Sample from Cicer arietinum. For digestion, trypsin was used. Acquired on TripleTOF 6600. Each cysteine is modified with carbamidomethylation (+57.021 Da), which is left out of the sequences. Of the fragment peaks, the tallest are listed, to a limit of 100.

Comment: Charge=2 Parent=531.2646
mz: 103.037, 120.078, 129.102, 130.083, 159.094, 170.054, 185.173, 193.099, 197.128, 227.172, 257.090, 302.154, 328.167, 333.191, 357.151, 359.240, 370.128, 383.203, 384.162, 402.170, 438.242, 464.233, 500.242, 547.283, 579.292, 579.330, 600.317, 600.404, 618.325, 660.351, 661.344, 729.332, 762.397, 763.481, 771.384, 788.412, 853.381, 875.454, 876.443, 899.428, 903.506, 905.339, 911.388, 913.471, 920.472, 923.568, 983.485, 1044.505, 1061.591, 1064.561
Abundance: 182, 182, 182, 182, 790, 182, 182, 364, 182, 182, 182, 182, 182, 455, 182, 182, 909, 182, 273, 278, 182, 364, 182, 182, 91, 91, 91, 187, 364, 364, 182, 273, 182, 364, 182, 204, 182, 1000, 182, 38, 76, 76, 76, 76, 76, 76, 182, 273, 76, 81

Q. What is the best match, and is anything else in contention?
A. WSQPVMWK
Match probability: 0.98

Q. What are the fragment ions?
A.
y2	333.191
y3	464.233
y5	660.351
y6	788.412
y7	875.454
b3	402.170
b6	729.332
y1-H2O	129.102
y6-NH3	771.384
b3-H2O	384.162
internal PVM	328.167
imm(W)	159.094

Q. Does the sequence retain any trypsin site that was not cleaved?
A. No missed sites.

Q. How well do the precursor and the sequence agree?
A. A theoretical m/z of 531.2655 puts the error at -1.7 ppm.

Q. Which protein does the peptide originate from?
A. Alpha-1,4 glucan phosphorylase (LOC101510928, A0A1S2Y7T1), residues 411 to 418.

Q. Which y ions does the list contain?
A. y2, y3, y5, y6 and y7.